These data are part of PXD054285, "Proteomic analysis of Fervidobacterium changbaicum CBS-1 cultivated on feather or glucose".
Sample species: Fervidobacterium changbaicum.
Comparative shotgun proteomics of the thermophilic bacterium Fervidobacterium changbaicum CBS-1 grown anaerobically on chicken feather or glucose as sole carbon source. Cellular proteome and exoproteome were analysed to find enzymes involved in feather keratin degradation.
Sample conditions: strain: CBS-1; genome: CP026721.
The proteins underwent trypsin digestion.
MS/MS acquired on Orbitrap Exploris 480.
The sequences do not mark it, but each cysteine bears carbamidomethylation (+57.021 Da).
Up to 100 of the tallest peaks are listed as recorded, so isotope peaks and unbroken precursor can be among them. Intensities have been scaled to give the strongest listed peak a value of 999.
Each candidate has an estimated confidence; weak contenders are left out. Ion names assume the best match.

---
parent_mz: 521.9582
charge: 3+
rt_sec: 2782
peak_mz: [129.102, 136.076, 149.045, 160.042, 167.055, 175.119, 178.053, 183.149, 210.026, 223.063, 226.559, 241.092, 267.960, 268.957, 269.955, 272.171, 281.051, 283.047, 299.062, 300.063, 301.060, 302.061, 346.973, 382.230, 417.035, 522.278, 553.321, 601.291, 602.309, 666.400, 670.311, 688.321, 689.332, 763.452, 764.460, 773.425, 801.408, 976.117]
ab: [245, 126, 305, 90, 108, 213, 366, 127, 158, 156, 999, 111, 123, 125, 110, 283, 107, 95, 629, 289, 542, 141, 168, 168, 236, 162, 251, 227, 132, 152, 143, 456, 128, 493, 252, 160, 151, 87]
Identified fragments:
175.119: y1 +R
553.321: y4 +QIH
666.400: y5 +L
763.452: y6 +P
382.230: y6 2+
601.291: b5
688.321: b6 +S
801.408: b7 +I
670.311: b6-H2O
764.460: y6 13C
Candidate peptides:
#1 RIDTDSIPLQIHR 0.99
Formula: C67H114N22O21 | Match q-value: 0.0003 | Residues whose order the peaks leave open: R1-D5, Q10-H12